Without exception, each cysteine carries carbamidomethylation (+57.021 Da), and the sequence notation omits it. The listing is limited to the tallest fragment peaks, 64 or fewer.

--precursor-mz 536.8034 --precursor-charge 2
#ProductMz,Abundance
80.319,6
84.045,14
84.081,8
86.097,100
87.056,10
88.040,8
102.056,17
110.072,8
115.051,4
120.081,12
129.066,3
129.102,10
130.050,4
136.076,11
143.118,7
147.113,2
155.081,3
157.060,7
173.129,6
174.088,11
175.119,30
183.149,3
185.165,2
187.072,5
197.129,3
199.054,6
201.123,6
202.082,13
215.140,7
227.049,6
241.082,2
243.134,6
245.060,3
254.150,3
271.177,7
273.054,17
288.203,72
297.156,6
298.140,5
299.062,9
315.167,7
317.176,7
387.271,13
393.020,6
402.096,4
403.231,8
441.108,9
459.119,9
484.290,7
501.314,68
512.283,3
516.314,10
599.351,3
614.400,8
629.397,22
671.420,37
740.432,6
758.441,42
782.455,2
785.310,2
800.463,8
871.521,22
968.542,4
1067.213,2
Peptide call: NSLEILDLR
Certainty: 99%
Mods: none
Intensity explained: 56%
Bond coverage: 7 of 8
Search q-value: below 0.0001
Order not shown by the fragments: N1-S2
Fragment ions: 84.045 -> imm E-H2O, 86.097 -> imm L/I, 87.056 -> a(1), 88.040 -> imm D, 102.056 -> imm E, 173.129 -> internal-SL-CO, 174.088 -> a(2), 175.119 -> y(1), 201.123 -> internal-SL, 202.082 -> b(2), 215.140 -> internal-LE-CO, 243.134 -> internal-LE, 271.177 -> y(2)-NH3, 288.203 -> y(2), 297.156 -> b(3)-H2O, 298.140 -> b(3)-NH3, 315.167 -> b(3), 403.231 -> y(3), 516.314 -> y(4), 629.397 -> y(5), 740.432 -> y(6)-H2O, 758.441 -> y(6), 871.521 -> y(7)

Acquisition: Taxon: Schistosoma mansoni. Sample conditions: material: esophageal fragment; time: adult, 45 days after mouse infection. Proteolysis: trypsin.